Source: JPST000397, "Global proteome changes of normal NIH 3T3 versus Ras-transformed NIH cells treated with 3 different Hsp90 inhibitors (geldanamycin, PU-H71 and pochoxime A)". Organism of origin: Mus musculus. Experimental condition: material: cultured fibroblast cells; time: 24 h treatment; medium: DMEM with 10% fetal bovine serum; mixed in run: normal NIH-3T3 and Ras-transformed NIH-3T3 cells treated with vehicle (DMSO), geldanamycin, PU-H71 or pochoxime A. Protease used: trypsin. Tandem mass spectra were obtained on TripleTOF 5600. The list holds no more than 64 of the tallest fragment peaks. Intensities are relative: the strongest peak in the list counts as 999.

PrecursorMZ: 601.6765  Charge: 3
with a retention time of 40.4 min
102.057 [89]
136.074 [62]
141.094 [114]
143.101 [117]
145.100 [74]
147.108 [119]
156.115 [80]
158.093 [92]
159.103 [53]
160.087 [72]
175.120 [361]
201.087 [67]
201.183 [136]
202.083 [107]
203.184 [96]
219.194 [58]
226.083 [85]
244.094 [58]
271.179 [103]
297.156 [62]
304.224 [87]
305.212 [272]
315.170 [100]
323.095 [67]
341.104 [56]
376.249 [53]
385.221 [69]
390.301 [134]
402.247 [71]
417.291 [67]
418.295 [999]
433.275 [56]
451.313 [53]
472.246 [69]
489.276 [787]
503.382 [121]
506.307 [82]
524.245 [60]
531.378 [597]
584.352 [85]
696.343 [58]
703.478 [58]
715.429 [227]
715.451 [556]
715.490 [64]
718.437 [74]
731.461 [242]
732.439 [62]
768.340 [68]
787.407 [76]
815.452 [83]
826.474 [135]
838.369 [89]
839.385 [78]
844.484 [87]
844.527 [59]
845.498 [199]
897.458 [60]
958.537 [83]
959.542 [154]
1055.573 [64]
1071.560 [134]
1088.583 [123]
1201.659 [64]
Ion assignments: y1 = 175.120 | y3 = 402.247 | y4 = 489.276 | y6 = 715.451 | y7 = 844.484 | y8 = 958.537 | b1 = 418.295 | b2 = 531.378 | b4 = 731.461 | b5 = 845.498 | b6 = 959.542 | b7 = 1088.583 | b8 = 1201.659 | y1-NH3 = 158.093 | y2-NH3 = 271.179 | y3-NH3 = 385.221 | y4-NH3 = 472.246 | y5-H2O = 584.352 | y7-H2O = 826.474 | b7-NH3 = 1071.560 | a1 = 390.301 | a2 = 503.382 | internal AE = 201.087 | internal SN = 202.083 | internal EN-H2O = 226.083 | internal EN = 244.094 | intact tag = 305.212
ID: (+304.21)-LLAENNEIISNIR
Estimated confidence: near certain
Chemical formula: C71[13C]7H135N22[15N]O25 | Calculated mass: 1802.0205 Da | Matched intensity: 67% | Bonds covered: 10 of 12